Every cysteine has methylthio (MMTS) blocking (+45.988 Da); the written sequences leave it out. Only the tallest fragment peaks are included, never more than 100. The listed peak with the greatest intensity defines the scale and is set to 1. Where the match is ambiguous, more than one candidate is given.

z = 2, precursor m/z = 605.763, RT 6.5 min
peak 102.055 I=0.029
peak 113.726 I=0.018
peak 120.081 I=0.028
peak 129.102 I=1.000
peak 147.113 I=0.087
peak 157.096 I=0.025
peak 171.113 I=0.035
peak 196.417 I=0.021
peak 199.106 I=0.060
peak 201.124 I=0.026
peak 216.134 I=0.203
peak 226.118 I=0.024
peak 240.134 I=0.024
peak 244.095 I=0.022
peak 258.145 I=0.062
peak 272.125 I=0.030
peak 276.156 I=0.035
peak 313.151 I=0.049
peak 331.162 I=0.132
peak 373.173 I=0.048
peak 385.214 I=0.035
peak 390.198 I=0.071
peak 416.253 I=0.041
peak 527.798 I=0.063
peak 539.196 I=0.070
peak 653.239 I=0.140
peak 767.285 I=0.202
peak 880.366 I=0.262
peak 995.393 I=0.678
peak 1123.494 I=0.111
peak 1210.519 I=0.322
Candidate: SKDLNNCNEK
Estimated probability: 99%
Other possibilities: none close
Mods: only the fixed ones | Chemical formula: C46H79N15O19S2 | Monoisotopic mass: 1209.5118 Da | Matched intensity: 91% | Cleavages seen: 9 of 9 | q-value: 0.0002
Fragment annotation:
mz,ion
102.055,imm. E
129.102,y1-18
147.113,y1
199.106,b2-17
216.134,b2
244.095,NE internal
258.145,y2-18
276.156,y2
313.151,b3-18
331.162,b3
373.173,y3-17
390.198,y3
539.196,y4
653.239,y5
767.285,y6
880.366,y7
995.393,y8
1123.494,y9
1210.519,parent

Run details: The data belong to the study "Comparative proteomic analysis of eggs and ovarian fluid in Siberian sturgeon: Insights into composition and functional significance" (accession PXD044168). organism=Acipenser baerii. Comparative proteomic study of eggs and ovarian fluid collected from the same five hormonally stimulated Siberian sturgeon females in the spawning season. The aim was to characterise the protein composition of both materials and identify differentially abundant proteins and their functions. Proteolysis: trypsin. Measured on Orbitrap Exploris 480.